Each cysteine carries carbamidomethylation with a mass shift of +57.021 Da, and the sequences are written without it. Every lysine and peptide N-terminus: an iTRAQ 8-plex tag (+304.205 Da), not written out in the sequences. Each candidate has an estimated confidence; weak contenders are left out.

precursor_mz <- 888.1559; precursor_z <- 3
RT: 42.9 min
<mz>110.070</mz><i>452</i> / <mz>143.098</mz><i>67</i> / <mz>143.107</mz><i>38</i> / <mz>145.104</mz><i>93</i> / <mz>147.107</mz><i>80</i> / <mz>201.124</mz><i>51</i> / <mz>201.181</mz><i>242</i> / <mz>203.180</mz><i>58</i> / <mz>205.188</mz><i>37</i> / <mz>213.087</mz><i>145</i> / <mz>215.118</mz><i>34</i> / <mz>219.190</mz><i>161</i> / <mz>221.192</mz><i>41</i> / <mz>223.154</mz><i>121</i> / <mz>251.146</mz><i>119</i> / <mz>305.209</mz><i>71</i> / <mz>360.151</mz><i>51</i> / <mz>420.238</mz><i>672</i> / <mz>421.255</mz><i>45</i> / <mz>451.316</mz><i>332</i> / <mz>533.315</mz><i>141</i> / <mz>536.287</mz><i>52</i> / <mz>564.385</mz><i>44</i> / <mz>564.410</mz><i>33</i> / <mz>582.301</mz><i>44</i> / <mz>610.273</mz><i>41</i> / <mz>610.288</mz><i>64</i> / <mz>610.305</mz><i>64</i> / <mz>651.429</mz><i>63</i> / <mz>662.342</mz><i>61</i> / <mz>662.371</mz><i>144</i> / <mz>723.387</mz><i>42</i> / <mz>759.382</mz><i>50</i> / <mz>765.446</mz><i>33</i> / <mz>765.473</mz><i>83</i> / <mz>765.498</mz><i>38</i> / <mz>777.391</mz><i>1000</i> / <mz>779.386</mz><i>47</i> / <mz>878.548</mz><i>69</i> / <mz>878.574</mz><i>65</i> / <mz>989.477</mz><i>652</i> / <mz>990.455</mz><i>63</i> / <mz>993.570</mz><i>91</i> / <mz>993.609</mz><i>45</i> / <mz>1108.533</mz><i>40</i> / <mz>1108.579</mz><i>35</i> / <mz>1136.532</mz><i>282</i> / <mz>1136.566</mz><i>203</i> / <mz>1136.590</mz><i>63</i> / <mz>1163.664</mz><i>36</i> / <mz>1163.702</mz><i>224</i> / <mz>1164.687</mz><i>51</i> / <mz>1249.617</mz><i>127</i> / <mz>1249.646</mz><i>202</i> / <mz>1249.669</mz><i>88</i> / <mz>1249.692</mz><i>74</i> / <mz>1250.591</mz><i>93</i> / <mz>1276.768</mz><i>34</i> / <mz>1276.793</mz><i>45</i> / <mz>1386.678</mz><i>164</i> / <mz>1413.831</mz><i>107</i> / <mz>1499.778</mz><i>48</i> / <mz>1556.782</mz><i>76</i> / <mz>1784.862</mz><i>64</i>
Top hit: DIEDPDFIHIGIDINSIK
ID confidence: 99%
Next best: none
Modifications: only the fixed ones
Molecular formula: C106[13C]14H192N28[15N]2O37
Matched intensity: 64%
Bonds covered: 16 of 17
Measured neutral mass: 2661.446 Da
Peaks accounted for:
<mz>110.070</mz><i>452</i> [Imm-H] / <mz>143.098</mz><i>67</i> [none] / <mz>143.107</mz><i>38</i> [none] / <mz>145.104</mz><i>93</i> [none] / <mz>147.107</mz><i>80</i> [none] / <mz>201.124</mz><i>51</i> [internal SI] / <mz>201.181</mz><i>242</i> [none] / <mz>203.180</mz><i>58</i> [none] / <mz>205.188</mz><i>37</i> [none] / <mz>213.087</mz><i>145</i> [internal DP] / <mz>215.118</mz><i>34</i> [none] / <mz>219.190</mz><i>161</i> [none] / <mz>221.192</mz><i>41</i> [none] / <mz>223.154</mz><i>121</i> [none] / <mz>251.146</mz><i>119</i> [none] / <mz>305.209</mz><i>71</i> [whole tag] / <mz>360.151</mz><i>51</i> [none] / <mz>420.238</mz><i>672</i> [b1] / <mz>421.255</mz><i>45</i> [internal IHIG] / <mz>451.316</mz><i>332</i> [y1] / <mz>533.315</mz><i>141</i> [b2] / <mz>536.287</mz><i>52</i> [none] / <mz>564.385</mz><i>44</i> [none] / <mz>564.410</mz><i>33</i> [y2] / <mz>582.301</mz><i>44</i> [none] / <mz>610.273</mz><i>41</i> [none] / <mz>610.288</mz><i>64</i> [none] / <mz>610.305</mz><i>64</i> [none] / <mz>651.429</mz><i>63</i> [y3] / <mz>662.342</mz><i>61</i> [none] / <mz>662.371</mz><i>144</i> [b3] / <mz>723.387</mz><i>42</i> [none] / <mz>759.382</mz><i>50</i> [b4-H2O] / <mz>765.446</mz><i>33</i> [none] / <mz>765.473</mz><i>83</i> [y4] / <mz>765.498</mz><i>38</i> [none] / <mz>777.391</mz><i>1000</i> [b4] / <mz>779.386</mz><i>47</i> [none] / <mz>878.548</mz><i>69</i> [none] / <mz>878.574</mz><i>65</i> [y5] / <mz>989.477</mz><i>652</i> [b6] / <mz>990.455</mz><i>63</i> [none] / <mz>993.570</mz><i>91</i> [y6] / <mz>993.609</mz><i>45</i> [none] / <mz>1108.533</mz><i>40</i> [none] / <mz>1108.579</mz><i>35</i> [none] / <mz>1136.532</mz><i>282</i> [b7] / <mz>1136.566</mz><i>203</i> [none] / <mz>1136.590</mz><i>63</i> [none] / <mz>1163.664</mz><i>36</i> [none] / <mz>1163.702</mz><i>224</i> [y8] / <mz>1164.687</mz><i>51</i> [none] / <mz>1249.617</mz><i>127</i> [b8] / <mz>1249.646</mz><i>202</i> [none] / <mz>1249.669</mz><i>88</i> [none] / <mz>1249.692</mz><i>74</i> [none] / <mz>1250.591</mz><i>93</i> [none] / <mz>1276.768</mz><i>34</i> [y9] / <mz>1276.793</mz><i>45</i> [none] / <mz>1386.678</mz><i>164</i> [b9] / <mz>1413.831</mz><i>107</i> [y10] / <mz>1499.778</mz><i>48</i> [b10] / <mz>1556.782</mz><i>76</i> [b11] / <mz>1784.862</mz><i>64</i> [none]

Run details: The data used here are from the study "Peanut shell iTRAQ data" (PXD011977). Species sampled: Arachis hypogaea. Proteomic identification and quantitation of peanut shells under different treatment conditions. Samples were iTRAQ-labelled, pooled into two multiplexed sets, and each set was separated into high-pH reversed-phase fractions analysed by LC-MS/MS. Recorded for this sample: run type: fraction series; material: shell; extract: high-pH reversed-phase peptide fraction; itraq channels: mixed treatment conditions. Proteins were digested with trypsin. Measured on TripleTOF 5600.